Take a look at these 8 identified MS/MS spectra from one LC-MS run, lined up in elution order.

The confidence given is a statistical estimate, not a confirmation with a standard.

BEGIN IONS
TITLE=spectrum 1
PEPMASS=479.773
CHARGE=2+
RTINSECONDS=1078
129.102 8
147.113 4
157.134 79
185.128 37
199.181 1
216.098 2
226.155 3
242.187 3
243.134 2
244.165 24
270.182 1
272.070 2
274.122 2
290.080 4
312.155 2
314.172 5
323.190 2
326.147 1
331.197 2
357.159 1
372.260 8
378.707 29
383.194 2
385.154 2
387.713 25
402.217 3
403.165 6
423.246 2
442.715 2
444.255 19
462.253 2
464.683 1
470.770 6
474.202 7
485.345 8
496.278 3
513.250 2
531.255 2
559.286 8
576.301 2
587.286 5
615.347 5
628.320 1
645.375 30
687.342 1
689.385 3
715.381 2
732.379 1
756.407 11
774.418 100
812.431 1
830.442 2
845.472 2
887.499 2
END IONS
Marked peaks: 147.11 (y1 +K), 244.17 (y2 +P), 372.26 (y3 +K), 485.35 (y4 +L), 645.38 (y5 +C[+57.0215]), 323.19 (y5^2+), 774.42 (y6 +E), 387.71 (y6^2+), 887.50 (y7 +I), 444.26 (y7^2+), 185.13 (b2 +AI), 314.17 (b3 +E), 474.20 (b4 +C[+57.0215]), 587.29 (b5 +L), 715.38 (b6 +K), 812.43 (b7 +P), 129.10 (y1-18), 226.16 (y2-18), 756.41 (y6-18), 378.71 (y6-18^2+), 157.13 (a2), 470.77 (precursor-18^2+), 242.19 (internal LK), 243.13 (internal IE), 272.07 (internal EC[+57.0215]-18), 274.12 (internal C[+57.0215]L), 290.08 (internal EC[+57.0215]), 385.15 (internal IEC[+57.0215]-18), 402.22 (internal C[+57.0215]LK), 403.17 (internal IEC[+57.0215]), 531.26 (internal EC[+57.0215]LK)
Likeliest peptide: AIEC[+57.0215]LKPK (0.99)
Molecular formula: C42H75N11O12S
Order taken from the database: none

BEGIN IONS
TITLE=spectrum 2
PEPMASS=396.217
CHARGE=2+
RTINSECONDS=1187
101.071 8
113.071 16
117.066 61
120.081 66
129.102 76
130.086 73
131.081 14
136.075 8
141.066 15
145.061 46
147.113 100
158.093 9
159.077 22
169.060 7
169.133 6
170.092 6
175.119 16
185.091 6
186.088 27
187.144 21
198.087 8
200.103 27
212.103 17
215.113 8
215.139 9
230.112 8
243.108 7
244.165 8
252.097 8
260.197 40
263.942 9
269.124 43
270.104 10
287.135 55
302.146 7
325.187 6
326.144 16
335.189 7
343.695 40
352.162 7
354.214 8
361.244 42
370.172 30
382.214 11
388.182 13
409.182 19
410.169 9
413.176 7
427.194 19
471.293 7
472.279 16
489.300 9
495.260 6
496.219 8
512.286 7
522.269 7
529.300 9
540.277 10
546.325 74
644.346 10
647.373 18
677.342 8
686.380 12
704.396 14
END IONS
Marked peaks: 147.11 (y1 +K), 260.20 (y2 +I), 361.24 (y3 +T), 489.30 (y4 +Q), 546.33 (y5 +G), 647.37 (y6 +T), 704.40 (y7 +G), 145.06 (b2 +SG), 129.10 (y1-18), 130.09 (y1-17), 471.29 (y4-18), 472.28 (y4-17), 529.30 (y5-17), 686.38 (y7-18), 343.70 (y7-18^2+), 413.18 (b5-18), 117.07 (a2), 131.08 (internal GT-28), 141.07 (internal GT-18), 158.09 (internal GQ-28), 159.08 (internal GT), 186.09 (internal GQ), 187.14 (internal TI-28), 212.10 (internal QT-18), 215.14 (internal TI), 230.11 (internal QT), 269.12 (internal TGQ-18), 287.14 (internal TGQ), 388.18 (internal TGQT), 101.07 (imm(Q))
Likeliest peptide: SGTGQTIK (0.99)
Molecular formula: C32H58N10O13
Order taken from the database: none

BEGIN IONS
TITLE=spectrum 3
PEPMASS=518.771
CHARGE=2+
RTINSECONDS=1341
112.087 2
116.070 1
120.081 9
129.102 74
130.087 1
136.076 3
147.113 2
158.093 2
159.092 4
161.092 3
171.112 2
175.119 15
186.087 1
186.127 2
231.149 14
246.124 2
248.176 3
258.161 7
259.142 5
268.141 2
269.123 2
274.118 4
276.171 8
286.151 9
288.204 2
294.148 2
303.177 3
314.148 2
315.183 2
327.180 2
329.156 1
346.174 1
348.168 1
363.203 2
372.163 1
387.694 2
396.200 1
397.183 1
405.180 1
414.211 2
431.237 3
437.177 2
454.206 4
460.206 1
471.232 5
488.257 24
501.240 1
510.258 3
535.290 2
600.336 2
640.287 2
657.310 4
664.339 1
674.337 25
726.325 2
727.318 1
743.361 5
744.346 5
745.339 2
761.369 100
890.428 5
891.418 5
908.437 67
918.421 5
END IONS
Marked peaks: 175.12 (y1 +R), 303.18 (y2 +Q), 431.24 (y3 +Q), 488.26 (y4 +G), 674.34 (y5 +W), 761.37 (y6 +S), 908.44 (y7 +F), 276.17 (b2 +KF), 363.20 (b3 +S), 158.09 (y1-17), 286.15 (y2-17), 414.21 (y3-17), 471.23 (y4-17), 657.31 (y5-17), 329.16 (y5-17^2+), 743.36 (y6-18), 744.35 (y6-17), 890.43 (y7-18), 891.42 (y7-17), 258.16 (b2-18), 259.14 (b2-17), 346.17 (b3-17), 248.18 (a2), 510.26 (precursor-17^2+), 186.09 (internal GQ), 246.12 (internal SW-28), 274.12 (internal SW), 314.15 (internal GQQ), 112.09 (imm(R-17)), 120.08 (imm(F)), 159.09 (imm(W))
Likeliest peptide: KFSWGQQR (0.99)
Molecular formula: C47H69N15O12
Order taken from the database: none

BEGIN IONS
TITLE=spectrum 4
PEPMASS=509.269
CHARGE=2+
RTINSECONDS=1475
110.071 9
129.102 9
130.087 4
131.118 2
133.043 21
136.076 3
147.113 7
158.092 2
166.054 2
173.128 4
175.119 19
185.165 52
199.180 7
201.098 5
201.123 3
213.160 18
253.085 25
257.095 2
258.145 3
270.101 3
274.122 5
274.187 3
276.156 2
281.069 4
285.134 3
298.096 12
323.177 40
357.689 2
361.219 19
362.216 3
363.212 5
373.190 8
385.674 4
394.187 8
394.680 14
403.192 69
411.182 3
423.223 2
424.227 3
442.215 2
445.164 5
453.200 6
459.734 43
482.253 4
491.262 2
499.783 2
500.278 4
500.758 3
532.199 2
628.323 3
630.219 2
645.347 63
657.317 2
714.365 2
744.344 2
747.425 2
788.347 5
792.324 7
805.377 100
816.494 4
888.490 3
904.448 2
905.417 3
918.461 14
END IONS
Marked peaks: 175.12 (y1 +R), 274.19 (y2 +V), 361.22 (y3 +S), 645.35 (y5 +HF), 323.18 (y5^2+), 805.38 (y6 +C[+57.0215]), 403.19 (y6^2+), 918.46 (y7 +L), 459.73 (y7^2+), 213.16 (b2 +VL), 373.19 (b3 +C[+57.0215]), 657.32 (b5 +HF), 744.34 (b6 +S), 158.09 (y1-17), 491.26 (y4-17), 628.32 (y5-17), 788.35 (y6-17), 394.19 (y6-18^2+), 394.68 (y6-17^2+), 185.17 (a2), 500.76 (precursor-17^2+), 270.10 (internal C[+57.0215]H-28), 274.12 (internal LC[+57.0215]), 285.13 (internal HF), 298.10 (internal C[+57.0215]H), 411.18 (internal LC[+57.0215]H), 445.16 (internal C[+57.0215]HF), 532.20 (internal C[+57.0215]HFS), 110.07 (imm(H)), 133.04 (imm(C(cam)))
Likeliest peptide: VLC[+57.0215]HFSVR (0.99)
Molecular formula: C45H72N14O11S
Order taken from the database: H4-F5

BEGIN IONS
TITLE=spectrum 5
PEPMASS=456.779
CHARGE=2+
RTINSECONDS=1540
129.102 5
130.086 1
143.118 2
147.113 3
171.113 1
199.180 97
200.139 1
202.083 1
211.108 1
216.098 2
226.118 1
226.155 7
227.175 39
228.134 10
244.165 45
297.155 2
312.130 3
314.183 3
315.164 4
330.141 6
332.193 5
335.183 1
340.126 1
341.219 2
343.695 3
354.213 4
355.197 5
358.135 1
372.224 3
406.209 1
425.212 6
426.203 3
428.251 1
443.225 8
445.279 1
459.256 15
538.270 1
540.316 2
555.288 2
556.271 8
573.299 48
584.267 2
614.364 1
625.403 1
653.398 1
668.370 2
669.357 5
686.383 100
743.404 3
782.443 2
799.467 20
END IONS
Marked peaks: 147.11 (y1 +K), 244.17 (y2 +P), 372.22 (y3 +Q), 459.26 (y4 +S), 573.30 (y5 +N), 686.38 (y6 +I), 343.70 (y6^2+), 799.47 (y7 +L), 227.18 (b2 +LL), 129.10 (y1-18), 130.09 (y1-17), 226.16 (y2-18), 354.21 (y3-18), 355.20 (y3-17), 555.29 (y5-18), 556.27 (y5-17), 668.37 (y6-18), 669.36 (y6-17), 335.18 (y6-17^2+), 782.44 (y7-17), 199.18 (a2), 200.14 (internal IN-28), 202.08 (internal NS), 216.10 (internal SQ), 226.12 (internal QP), 228.13 (internal IN), 297.16 (internal INS-18), 312.13 (internal NSQ-18), 315.16 (internal INS), 330.14 (internal NSQ), 341.22 (internal LIN), 428.25 (internal LINS), 443.23 (internal INSQ)
Likeliest peptide: LLINSQPK (0.99)
Molecular formula: C41H73N11O12
Order taken from the database: none

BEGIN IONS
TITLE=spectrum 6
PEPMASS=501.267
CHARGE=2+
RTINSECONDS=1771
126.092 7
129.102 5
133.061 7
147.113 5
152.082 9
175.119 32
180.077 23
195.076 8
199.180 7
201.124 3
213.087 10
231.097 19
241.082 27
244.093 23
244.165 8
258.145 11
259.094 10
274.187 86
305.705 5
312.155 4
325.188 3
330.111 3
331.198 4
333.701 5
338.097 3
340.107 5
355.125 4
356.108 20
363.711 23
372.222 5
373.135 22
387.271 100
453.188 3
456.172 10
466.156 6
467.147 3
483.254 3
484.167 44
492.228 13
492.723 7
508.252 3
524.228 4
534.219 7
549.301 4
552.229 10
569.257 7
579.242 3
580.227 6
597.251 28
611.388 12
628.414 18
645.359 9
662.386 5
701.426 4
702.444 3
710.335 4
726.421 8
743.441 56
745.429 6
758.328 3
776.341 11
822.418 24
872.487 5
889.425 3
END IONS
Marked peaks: 175.12 (y1 +R), 274.19 (y2 +V), 387.27 (y3 +L), 628.41 (y5 +QL), 743.44 (y6 +D), 372.22 (y6^2+), 872.49 (y7 +E), 259.09 (b2 +EE), 611.39 (y5-17), 726.42 (y6-17), 363.71 (y6-17^2+), 241.08 (b2-18), 356.11 (b3-18), 484.17 (b4-18), 597.25 (b5-18), 710.34 (b6-18), 231.10 (a2), 244.09 (internal DQ), 355.13 (internal EDQ-18), 373.14 (internal EDQ)
Likeliest peptide: EEDQLLVR (0.99)
Molecular formula: C42H72N12O16
Order taken from the database: Q4-L5

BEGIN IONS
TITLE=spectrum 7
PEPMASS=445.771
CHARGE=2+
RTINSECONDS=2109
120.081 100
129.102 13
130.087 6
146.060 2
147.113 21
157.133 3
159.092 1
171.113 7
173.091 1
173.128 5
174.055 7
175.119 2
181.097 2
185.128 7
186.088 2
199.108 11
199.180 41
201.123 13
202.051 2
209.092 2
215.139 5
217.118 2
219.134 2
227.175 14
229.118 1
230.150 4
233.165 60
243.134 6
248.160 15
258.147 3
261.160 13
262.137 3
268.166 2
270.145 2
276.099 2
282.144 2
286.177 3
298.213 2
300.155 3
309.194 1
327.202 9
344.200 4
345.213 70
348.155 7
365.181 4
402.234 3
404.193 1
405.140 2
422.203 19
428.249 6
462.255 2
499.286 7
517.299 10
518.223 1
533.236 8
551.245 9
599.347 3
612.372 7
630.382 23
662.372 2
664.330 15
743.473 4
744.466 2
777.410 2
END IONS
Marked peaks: 147.11 (y1 +K), 248.16 (y2 +T), 345.21 (y3 +P), 517.30 (y5 +AT), 630.38 (y6 +L), 743.47 (y7 +L), 261.16 (b2 +FL), 129.10 (y1-18), 130.09 (y1-17), 230.15 (y2-18), 327.20 (y3-18), 428.25 (y4-18), 499.29 (y5-18), 612.37 (y6-18), 233.17 (a2), 157.13 (internal LA-28), 171.11 (internal TP-28), 173.09 (internal AT), 181.10 (internal TP-18), 185.13 (internal LA), 199.11 (internal TP), 199.18 (internal LL-28), 227.18 (internal LL), 268.17 (internal LAT-18), 270.15 (internal ATP), 282.14 (internal TPT-18), 286.18 (internal LAT), 298.21 (internal LLA), 300.16 (internal TPT), 120.08 (imm(F))
Likeliest peptide: FLLATPTK (0.99)
Molecular formula: C43H71N9O11
Order taken from the database: A4-T5

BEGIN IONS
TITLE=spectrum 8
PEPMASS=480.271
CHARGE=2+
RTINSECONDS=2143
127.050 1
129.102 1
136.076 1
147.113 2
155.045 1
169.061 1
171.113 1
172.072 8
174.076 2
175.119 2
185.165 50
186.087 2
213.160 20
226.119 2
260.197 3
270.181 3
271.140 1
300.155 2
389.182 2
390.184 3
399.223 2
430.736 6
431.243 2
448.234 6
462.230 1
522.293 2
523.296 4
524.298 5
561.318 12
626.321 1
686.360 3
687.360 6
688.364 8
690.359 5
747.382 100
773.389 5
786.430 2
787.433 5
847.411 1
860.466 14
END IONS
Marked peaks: 175.12 (y1 +R), 448.23 (y3 +C[+57.0215]L), 561.32 (y4 +I), 690.36 (y5 +E), 747.38 (y6 +G), 860.47 (y7 +L), 430.74 (y7^2+), 213.16 (b2 +VL), 270.18 (b3 +G), 399.22 (b4 +E), 185.17 (a2), 171.11 (internal LG), 300.16 (internal LGE)
Likeliest peptide: VLGEIC[+57.0215]LR (0.99)
Molecular formula: C41H74N12O12S
Order taken from the database: C6-L7

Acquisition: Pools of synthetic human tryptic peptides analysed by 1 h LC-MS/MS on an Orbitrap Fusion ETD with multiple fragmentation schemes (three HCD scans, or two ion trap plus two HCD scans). Fragment ions were generated by HCD. Sample: chemically synthesised peptides.